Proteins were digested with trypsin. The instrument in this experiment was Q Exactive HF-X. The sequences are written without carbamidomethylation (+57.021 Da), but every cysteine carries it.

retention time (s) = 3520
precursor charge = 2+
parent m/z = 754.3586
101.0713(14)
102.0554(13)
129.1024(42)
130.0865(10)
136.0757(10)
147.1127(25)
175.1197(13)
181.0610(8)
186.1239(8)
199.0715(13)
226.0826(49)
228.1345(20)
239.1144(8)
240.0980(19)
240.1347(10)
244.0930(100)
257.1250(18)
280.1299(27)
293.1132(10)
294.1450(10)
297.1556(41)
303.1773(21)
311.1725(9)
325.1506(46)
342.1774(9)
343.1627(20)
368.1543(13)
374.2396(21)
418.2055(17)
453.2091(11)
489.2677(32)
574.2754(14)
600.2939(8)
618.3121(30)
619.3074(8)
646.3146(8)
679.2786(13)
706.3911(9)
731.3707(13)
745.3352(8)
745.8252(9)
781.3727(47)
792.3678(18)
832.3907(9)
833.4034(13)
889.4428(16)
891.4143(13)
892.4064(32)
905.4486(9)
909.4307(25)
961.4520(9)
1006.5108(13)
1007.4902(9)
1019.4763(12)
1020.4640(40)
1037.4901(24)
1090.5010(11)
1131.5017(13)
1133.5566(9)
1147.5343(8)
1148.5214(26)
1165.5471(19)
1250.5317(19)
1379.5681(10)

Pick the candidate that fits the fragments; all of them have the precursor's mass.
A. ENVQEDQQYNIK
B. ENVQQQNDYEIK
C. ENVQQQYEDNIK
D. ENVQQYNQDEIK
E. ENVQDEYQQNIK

Result: C, ENVQQQYEDNIK.

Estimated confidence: 90%
Peaks accounted for:
imm(Q) 101.0713
a1 102.0554
y1-H2O 129.1024
y1-NH3 130.0865
imm(Y) 136.0757
y1 147.1127
b2-H2O 226.0826
int(VQ) 228.1345
b2 244.0930
int(QQ) 257.1250
int(YE) 293.1132
b3-H2O 325.1506
int(NVQ) 342.1774
b3 343.1627
y3 374.2396
b4-H2O 453.2091
y4 489.2677
y9-H2O 2+ 574.2754
y5-H2O 600.2939
y5 618.3121
y6 781.3727
y7-H2O 891.4143
y7-NH3 892.4064
y7 909.4307
y8-H2O 1019.4763
y8-NH3 1020.4640
y8 1037.4901
y9-H2O 1147.5343
y9-NH3 1148.5214
y9 1165.5471